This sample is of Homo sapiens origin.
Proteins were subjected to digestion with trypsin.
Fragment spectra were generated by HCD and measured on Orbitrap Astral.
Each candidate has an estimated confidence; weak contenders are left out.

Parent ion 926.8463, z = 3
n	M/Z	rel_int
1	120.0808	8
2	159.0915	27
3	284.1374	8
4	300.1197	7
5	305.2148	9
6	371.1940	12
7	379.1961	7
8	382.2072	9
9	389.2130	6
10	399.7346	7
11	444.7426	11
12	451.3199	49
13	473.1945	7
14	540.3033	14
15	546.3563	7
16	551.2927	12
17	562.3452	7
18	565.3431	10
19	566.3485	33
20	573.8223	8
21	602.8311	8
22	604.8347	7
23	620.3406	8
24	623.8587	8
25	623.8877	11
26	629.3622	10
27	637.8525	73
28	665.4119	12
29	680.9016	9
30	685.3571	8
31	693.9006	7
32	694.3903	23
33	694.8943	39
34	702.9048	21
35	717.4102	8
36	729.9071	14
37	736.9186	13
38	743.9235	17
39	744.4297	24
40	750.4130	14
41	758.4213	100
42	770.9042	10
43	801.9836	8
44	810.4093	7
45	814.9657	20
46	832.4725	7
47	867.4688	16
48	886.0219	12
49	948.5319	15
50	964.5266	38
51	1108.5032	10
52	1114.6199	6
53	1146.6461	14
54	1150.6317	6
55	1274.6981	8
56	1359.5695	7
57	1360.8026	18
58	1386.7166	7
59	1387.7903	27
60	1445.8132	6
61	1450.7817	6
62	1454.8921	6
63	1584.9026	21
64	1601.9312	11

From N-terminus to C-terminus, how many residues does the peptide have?
It has 18 residues.

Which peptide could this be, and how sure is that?
[TMTpro]-RVELSEQQLQLWPSDVDK[TMTpro]
Conf.: almost certain

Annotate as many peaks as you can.
159.0915	immonium W
284.1374	int(WP)
300.1197	int(PSD)
305.2148	tag ion
382.2072	y4-NH3++
451.3199	y1
473.1945	int(SEQQ)
566.3485	y2
573.8223	b7++
637.8525	b8++
665.4119	y3
694.3903	b9++
743.9235	y10-H2O++
744.4297	y10-H2O++ isotope
758.4213	b10++
814.9657	b11++
867.4688	y5
964.5266	y6
1146.6461	b7
1274.6981	b8
1387.7903	b9